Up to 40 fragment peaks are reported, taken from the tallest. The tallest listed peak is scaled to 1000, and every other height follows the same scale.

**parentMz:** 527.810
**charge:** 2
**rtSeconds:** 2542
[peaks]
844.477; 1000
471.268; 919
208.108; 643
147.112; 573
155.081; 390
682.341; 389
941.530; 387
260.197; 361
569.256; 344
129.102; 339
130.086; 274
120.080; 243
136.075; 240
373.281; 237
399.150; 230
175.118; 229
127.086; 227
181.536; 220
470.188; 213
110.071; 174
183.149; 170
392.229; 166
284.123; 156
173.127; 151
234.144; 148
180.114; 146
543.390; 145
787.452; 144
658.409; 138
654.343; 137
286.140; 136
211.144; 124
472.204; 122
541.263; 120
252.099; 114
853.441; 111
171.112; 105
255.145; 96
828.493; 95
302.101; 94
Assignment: IPGEDAVLLK, 99%
Modifications: none; Share of listed intensity explained: 70%; Bond coverage: 8 of 9; Source protein: ATP-binding cassette sub-family C member 3 (Abcc3, B2RX12); Position in protein: 279-288; Precursor neutral mass: 1053.605 Da; Stretches of unproven order: A6-V7
Peaks accounted for:
127.086: int(PG-CO)
129.102: y1-H2O
130.086: y1-NH3
147.112: y1
155.081: int(PG)
171.112: int(AV)
183.149: a2
211.144: b2
260.197: y2
284.123: int(PGE)
286.140: int(DAV)
373.281: y3
399.150: int(PGED)
470.188: int(PGEDA)
471.268: y9^2
543.390: y5
569.256: int(PGEDAV)
654.343: a7
658.409: y6
682.341: b7
787.452: y7
844.477: y8
941.530: y9

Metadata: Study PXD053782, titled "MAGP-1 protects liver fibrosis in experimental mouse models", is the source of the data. Biological source: Mus musculus. Sample conditions: material: liver extracellular matrix scaffold; genotype: wild type (Mfap2+/+ littermate); treatment: carbon tetrachloride (CCl4) injection; time: 8 weeks of CCl4; extract: decellularized insoluble matrix, in-solution digest. Digestion protease: trypsin. Instrument: LTQ Orbitrap Elite; fragmentation: HCD.